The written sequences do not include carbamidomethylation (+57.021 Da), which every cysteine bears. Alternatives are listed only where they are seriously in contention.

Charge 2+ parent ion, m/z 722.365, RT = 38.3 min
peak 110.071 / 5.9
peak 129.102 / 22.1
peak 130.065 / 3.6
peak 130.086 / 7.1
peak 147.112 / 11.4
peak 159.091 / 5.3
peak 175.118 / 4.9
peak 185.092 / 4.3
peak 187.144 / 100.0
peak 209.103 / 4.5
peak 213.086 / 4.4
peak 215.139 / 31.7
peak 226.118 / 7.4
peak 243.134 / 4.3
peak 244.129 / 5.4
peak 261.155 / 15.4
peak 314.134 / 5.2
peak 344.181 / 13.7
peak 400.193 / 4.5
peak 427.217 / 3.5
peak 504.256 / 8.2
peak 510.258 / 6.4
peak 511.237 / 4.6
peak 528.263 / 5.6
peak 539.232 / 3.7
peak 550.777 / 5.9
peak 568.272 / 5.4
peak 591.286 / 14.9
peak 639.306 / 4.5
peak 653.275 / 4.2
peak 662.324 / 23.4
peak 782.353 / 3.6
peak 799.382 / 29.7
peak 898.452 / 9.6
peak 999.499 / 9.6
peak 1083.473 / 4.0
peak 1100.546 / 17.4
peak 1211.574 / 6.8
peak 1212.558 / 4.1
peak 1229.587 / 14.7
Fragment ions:
a(2): 187.14
b(2): 215.14
y(7): 799.38
y(6): 662.32
y(1)-H2O: 129.10
y(10): 1100.55
y(2): 261.16
y(5): 591.29
y(11): 1229.59
b(3): 344.18
y(1): 147.11
y(9): 999.50
y(8): 898.45
y(4): 504.26
y(1)-NH3: 130.09
y(11)-H2O: 1211.57
Imm-H: 110.07
y(10)(2+): 550.78
b(5)-H2O: 528.26
y(2)-NH3: 244.13
Imm-W: 159.09
y(7)(2+): 400.19
internal HA: 209.10
internal LE: 243.13
y(11)-NH3: 1212.56
y(7)-NH3: 782.35
Peptide matches:
#1 TLETTVHASGWNK | 99%
Mods: none
Monoisotopic mass: 1442.7154 Da
Intensity explained: 85%
Backbone bonds with an ion: 10 of 12
Source protein: Bcl-2-like protein 13 (BCL2L13, Q9BXK5)
Residues: 140-152
Residues whose order the peaks leave open: T1-L2, G10-W11

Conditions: Species sampled: Homo sapiens. The sample: clinical group: histologically normal; time: adult; material: B cells; extract: basic reversed-phase peptide fractionation; method: basic reversed-phase fractionation, LTQ Orbitrap Elite; fraction: 07. The spectra were recorded with HCD fragmentation.